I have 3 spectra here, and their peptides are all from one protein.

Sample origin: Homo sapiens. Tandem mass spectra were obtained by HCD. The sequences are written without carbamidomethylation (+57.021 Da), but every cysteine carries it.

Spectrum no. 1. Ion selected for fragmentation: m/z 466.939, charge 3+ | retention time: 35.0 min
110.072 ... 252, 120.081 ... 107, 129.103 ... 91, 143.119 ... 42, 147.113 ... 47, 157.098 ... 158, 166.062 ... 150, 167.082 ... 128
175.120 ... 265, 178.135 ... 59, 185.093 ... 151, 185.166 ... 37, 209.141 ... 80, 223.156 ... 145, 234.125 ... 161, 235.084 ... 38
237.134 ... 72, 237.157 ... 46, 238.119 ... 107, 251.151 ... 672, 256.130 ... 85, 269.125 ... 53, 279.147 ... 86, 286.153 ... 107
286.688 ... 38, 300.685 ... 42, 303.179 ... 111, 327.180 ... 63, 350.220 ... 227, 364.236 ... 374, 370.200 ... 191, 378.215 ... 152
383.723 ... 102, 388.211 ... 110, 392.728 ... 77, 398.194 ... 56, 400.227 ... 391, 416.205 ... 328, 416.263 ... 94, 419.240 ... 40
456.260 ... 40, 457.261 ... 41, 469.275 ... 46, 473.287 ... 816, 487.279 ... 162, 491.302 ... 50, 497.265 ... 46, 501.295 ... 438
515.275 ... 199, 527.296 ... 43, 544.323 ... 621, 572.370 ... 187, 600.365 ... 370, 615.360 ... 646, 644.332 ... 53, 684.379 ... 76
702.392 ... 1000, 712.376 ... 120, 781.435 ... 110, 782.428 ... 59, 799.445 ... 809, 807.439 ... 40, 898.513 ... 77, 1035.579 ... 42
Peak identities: 175.120 (y1), 303.179 (y2), 416.263 (y3), 473.287 (y4), 544.323 (y5), 615.360 (y6), 702.392 (y7), 799.445 (y8), 400.227 (y8^2), 898.513 (y9), 1035.579 (y10), 251.151 (b2), 364.236 (b3), 501.295 (b4), 600.365 (b5), 300.685 (b5^2), 392.728 (b7^2), 286.153 (y2-NH3), 456.260 (y4-NH3), 527.296 (y5-NH3), 684.379 (y7-H2O), 781.435 (y8-H2O), 383.723 (b7-H2O^2), 419.240 (b8-H2O^2), 223.156 (a2), 572.370 (a5), 157.098 (internal PS-CO), 167.082 (internal PS-H2O), 185.093 (internal PS), 209.141 (internal HV-CO), 237.134 (internal HV), 238.119 (internal PSA-H2O), 256.130 (internal PSA), 350.220 (internal LHV), 388.211 (internal HLH), 487.279 (internal HLHV), 110.072 (H immonium)
Best hit: IHLHVPSAAGLQR
ID confidence: 0.99

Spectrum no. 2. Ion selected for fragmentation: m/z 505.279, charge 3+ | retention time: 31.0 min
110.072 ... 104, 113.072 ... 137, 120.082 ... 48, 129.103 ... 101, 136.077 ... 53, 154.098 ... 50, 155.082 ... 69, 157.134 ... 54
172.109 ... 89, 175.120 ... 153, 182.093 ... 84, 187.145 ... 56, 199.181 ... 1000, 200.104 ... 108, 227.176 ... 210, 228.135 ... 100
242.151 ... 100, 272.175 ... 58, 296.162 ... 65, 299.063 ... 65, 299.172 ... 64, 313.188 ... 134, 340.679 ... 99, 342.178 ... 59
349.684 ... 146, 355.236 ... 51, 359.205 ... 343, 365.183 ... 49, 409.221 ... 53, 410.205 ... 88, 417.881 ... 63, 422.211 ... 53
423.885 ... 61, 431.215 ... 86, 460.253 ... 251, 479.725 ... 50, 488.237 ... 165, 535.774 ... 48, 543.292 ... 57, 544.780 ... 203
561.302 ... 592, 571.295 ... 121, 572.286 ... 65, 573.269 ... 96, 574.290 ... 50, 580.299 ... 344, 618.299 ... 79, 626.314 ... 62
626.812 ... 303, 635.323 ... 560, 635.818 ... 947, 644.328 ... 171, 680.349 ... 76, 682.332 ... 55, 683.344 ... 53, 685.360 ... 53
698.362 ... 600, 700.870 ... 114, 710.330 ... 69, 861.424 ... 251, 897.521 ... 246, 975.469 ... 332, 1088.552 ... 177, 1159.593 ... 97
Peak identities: 175.120 (y1), 359.205 (y3), 460.253 (y4), 561.302 (y5), 698.362 (y6), 349.684 (y6^2), 861.424 (y7), 431.215 (y7^2), 975.469 (y8), 488.237 (y8^2), 1088.552 (y9), 544.780 (y9^2), 1159.593 (y10), 580.299 (y10^2), 644.328 (y11^2), 700.870 (y12^2), 227.176 (b2), 355.236 (b3), 342.178 (y3-NH3), 543.292 (y5-H2O), 680.349 (y6-H2O), 340.679 (y6-H2O^2), 422.211 (y7-H2O^2), 479.725 (y8-NH3^2), 535.774 (y9-H2O^2), 571.295 (y10-H2O^2), 635.323 (y11-H2O^2), 635.818 (y11-NH3^2), 199.181 (a2), 172.109 (internal QA-CO), 200.104 (internal QA), 228.135 (internal LN), 242.151 (internal IQ), 299.172 (internal ALN), 313.188 (internal IQA), 110.072 (H immonium), 136.077 (Y immonium)
Best hit: IIQALNYHTTPSR
ID confidence: 0.99

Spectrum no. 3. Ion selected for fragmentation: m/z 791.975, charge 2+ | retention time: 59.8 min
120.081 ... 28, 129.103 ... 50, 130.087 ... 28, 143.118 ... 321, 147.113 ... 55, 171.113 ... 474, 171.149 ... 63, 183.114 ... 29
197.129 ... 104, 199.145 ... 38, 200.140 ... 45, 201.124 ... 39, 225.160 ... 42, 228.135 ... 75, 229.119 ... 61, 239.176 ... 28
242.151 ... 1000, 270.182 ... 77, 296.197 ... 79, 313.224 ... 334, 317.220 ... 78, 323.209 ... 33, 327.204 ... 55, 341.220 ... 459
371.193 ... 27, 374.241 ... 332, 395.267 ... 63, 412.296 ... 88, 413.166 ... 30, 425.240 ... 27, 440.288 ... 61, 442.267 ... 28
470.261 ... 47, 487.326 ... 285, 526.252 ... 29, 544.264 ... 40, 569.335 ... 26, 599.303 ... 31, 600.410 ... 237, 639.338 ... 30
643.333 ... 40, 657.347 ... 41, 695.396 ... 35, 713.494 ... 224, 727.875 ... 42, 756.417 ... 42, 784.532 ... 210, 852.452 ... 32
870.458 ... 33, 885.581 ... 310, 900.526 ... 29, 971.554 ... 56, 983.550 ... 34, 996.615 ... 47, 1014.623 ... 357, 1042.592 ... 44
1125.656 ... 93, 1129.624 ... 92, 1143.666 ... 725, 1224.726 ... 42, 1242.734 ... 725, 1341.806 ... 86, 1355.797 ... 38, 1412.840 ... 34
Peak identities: 147.113 (y1), 317.220 (y3), 374.241 (y4), 487.326 (y5), 600.410 (y6), 713.494 (y7), 784.532 (y8), 885.581 (y9), 1014.623 (y10), 1143.666 (y11), 1242.734 (y12), 1341.806 (y13), 1412.840 (y14), 171.113 (b2), 242.151 (b3), 341.220 (b4), 440.288 (b5), 569.335 (b6), 870.458 (b9), 983.550 (b10), 129.103 (y1-H2O), 130.087 (y1-NH3), 996.615 (y10-H2O), 1125.656 (y11-H2O), 1224.726 (y12-H2O), 323.209 (b4-H2O), 852.452 (b9-H2O), 143.118 (a2), 313.224 (a4), 412.296 (a5), 171.149 (internal VV-CO), 199.145 (internal VV), 201.124 (internal VE-CO), 228.135 (internal LGG), 229.119 (internal VE), 270.182 (internal AVV)
Best hit: GLAVVEETALLLGGLK
ID confidence: 0.99

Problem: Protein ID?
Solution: Kelch-like protein 34 (KLHL34, Q8N239).

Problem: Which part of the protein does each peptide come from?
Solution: IHLHVPSAAGLQR (70-82), IIQALNYHTTPSR (252-264), GLAVVEETALLLGGLK (565-580).

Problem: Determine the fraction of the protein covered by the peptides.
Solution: The protein has 644 residues and they cover 42 of them (7%).